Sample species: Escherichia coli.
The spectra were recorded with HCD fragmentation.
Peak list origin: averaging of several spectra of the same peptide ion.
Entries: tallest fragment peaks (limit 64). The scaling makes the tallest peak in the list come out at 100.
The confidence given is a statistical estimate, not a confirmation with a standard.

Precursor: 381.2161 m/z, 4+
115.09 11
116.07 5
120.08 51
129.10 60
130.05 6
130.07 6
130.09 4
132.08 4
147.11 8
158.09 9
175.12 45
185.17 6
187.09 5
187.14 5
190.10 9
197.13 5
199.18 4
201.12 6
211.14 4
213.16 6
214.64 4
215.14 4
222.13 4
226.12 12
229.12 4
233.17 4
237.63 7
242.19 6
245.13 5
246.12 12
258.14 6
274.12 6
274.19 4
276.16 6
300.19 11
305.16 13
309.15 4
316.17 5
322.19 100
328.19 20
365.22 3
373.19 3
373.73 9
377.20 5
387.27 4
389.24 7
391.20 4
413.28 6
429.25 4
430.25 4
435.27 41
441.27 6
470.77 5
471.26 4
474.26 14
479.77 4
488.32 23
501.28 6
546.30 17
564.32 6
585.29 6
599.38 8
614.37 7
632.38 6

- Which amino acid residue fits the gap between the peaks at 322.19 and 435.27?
  Subtraction gives 113.08, which matches the residue mass of leucine or isoleucine (L/I) (113.08).

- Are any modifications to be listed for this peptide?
  None.

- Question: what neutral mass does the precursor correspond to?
  With 1.00728 as the proton mass, (m/z − 1.00728) × 4 = 1520.835 Da.

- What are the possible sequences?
    LKDKFPQTELFR [99%]

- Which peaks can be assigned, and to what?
  175.12,y1
322.19,y2
435.27,y3
564.32,y4
242.19,b2
632.38,b5
365.22,b6++
429.25,b7++
479.77,b8++
158.09,y1-NH3
305.16,y2-NH3
546.30,y4-H2O
614.37,b5-H2O
470.77,b8-H2O++
471.26,b8-NH3++
226.12,PQ internal
245.13,FP internal
373.19,FPQ internal
391.20,DKF internal
501.28,KFPQ internal
120.08,immonium F

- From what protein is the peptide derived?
  Thiosulfate-binding protein (cysP, P16700), residues 296 to 307.